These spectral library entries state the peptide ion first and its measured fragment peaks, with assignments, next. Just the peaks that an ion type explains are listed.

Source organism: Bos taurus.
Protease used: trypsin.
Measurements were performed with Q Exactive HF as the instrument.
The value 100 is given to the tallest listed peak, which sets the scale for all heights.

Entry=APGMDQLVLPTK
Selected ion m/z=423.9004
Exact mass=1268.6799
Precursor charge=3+
picco 345.213: 100 [y3]
picco 458.296: 43 [y4]
picco 600.242: 34 [b6]
picco 557.366: 27 [y5]
picco 147.112: 27 [y1]
picco 401.150: 19 [int(PGMD)]
picco 713.331: 19 [b7]
picco 129.102: 16 [y1-H2O]
picco 248.160: 16 [y2]
picco 199.107: 13 [int(PT)]
picco 130.086: 13 [y1-NH3]
picco 327.201: 10 [y3-H2O]
picco 173.110: 9 [y3++]
picco 213.160: 8 [int(LV)]
picco 101.071: 8 [Q immonium]
picco 185.163: 8 [int(LV-CO)]
picco 141.102: 8 [a2]
picco 169.097: 7 [b2]
picco 183.149: 7 [int(LP-CO)]
picco 230.149: 6 [y2-H2O]
picco 454.176: 6 [b5-H2O]
picco 582.229: 5 [b6-H2O]
picco 155.081: 5 [int(PG)]
picco 670.449: 5 [y6]
picco 529.209: 5 [int(PGMDQ)]
picco 488.216: 5 [int(MDQL)]
picco 812.398: 5 [b8]
picco 472.185: 5 [b5]
picco 211.143: 5 [int(LP)]
picco 229.651: 4 [y4++]
picco 312.191: 4 [int(LPT)]
picco 171.113: 4 [int(PT-CO)]
picco 286.121: 4 [int(PGM)]
Estimated probability: 0.99

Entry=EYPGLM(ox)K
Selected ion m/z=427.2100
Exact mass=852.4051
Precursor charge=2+
picco 281.156: 100 [y5++]
picco 265.118: 66 [a2]
picco 561.305: 42 [y5]
picco 70.066: 34 [P immonium]
picco 136.076: 28 [Y immonium]
picco 497.307: 28 [y5-CH4SO]
picco 249.157: 20 [y5-CH4SO++]
picco 464.252: 18 [y4]
picco 86.097: 13 [L/I immonium]
picco 129.102: 12 [y1-H2O]
picco 84.081: 10 [K-NH3 immonium]
picco 147.112: 9 [y1]
picco 294.148: 9 [y2]
picco 415.200: 8 [int(PGLM(ox))]
picco 400.256: 7 [y4-CH4SO]
picco 268.165: 7 [int(PGL)]
picco 293.113: 6 [b2]
picco 275.101: 6 [b2-H2O]
picco 155.082: 5 [int(PG)]
picco 102.055: 5 [a1]
picco 84.045: 5 [E-H2O immonium]
picco 130.087: 4 [y1-NH3]
picco 407.232: 3 [y3]
picco 230.149: 3 [y2-CH4SO]
picco 343.235: 2 [y3-CH4SO]
picco 362.687: 2 [y6++]
Estimated probability: 0.99

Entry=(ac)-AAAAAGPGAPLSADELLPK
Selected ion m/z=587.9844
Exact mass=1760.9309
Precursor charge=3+
picco 185.092: 100 [b2]
picco 256.129: 85 [b3]
picco 327.166: 44 [b4]
picco 1082.610: 33 [y10]
picco 244.166: 23 [y2]
picco 143.082: 19 [int(AA)]
picco 283.140: 18 [int(AGPG)]
picco 226.119: 13 [int(AGP)]
picco 147.113: 13 [y1]
picco 228.134: 13 [a3]
picco 872.468: 11 [y8]
picco 155.082: 10 [int(GP)]
picco 455.223: 9 [b6]
picco 212.105: 8 [int(GPG)]
picco 714.406: 8 [y6]
picco 297.157: 7 [int(AAGP)]
Estimated probability: 0.99